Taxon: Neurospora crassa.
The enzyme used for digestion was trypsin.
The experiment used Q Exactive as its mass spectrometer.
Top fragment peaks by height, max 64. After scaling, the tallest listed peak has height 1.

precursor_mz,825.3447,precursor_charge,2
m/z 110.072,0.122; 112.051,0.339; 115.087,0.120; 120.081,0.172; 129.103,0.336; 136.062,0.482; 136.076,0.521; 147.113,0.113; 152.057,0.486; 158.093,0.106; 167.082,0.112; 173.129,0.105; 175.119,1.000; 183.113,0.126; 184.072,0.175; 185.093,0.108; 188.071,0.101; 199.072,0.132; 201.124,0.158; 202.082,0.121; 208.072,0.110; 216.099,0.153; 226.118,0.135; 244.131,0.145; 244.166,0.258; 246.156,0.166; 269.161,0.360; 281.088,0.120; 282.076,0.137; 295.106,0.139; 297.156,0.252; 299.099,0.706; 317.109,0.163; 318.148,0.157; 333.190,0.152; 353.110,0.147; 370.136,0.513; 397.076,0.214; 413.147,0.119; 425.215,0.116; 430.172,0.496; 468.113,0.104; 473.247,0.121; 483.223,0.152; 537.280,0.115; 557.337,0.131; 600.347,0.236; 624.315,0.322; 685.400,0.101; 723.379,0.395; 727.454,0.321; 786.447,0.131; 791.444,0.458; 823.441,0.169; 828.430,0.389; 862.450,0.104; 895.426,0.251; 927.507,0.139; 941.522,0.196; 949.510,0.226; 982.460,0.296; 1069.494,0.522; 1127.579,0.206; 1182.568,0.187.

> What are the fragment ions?
175.12	y1
246.16	y2
333.19	y3
537.28	y5
624.32	y6
723.38	y7
895.43	y9
982.46	y10
1069.49	y11
1182.57	y12
397.08	b3
468.11	b4
158.09	y1-NH3
184.07	b2-H3PO4
299.10	b3-H3PO4
370.14	b4-H3PO4
483.22	b5-H3PO4
226.12	int VSG-H2O
244.13	int VSG
120.08	imm(F)

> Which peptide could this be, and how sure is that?
1. S[+79.9663]NDALSSGDVSGFSAR (prob. 99%)